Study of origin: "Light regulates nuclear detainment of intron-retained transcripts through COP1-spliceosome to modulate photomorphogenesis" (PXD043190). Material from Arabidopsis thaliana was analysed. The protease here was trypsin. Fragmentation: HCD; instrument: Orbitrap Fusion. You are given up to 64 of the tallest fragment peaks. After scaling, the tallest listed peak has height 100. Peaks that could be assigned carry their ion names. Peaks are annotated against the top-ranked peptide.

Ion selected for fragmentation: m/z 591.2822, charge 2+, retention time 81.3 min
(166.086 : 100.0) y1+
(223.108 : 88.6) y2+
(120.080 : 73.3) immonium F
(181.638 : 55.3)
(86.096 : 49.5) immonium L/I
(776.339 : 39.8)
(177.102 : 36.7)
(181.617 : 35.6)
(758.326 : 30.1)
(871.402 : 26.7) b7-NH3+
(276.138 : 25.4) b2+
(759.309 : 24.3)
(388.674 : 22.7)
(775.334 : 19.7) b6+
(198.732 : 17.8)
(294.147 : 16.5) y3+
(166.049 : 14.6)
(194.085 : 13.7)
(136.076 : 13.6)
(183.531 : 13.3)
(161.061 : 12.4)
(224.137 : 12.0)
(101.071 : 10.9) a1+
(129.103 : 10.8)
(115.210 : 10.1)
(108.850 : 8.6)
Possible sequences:
1) QFQEQNLAGF (very strong)
Explained intensity: 53%
Cleavages seen: 5 of 9
From protein: Importin subunit beta-1 (KPNB1, Q9FJD4)
Position in protein: 29-38
Taxon: Arabidopsis thaliana
Observed mass: 1180.550 Da
Cleavage: one end was not made by the enzyme
Order not shown by the fragments: Q1-F2, Q3-N6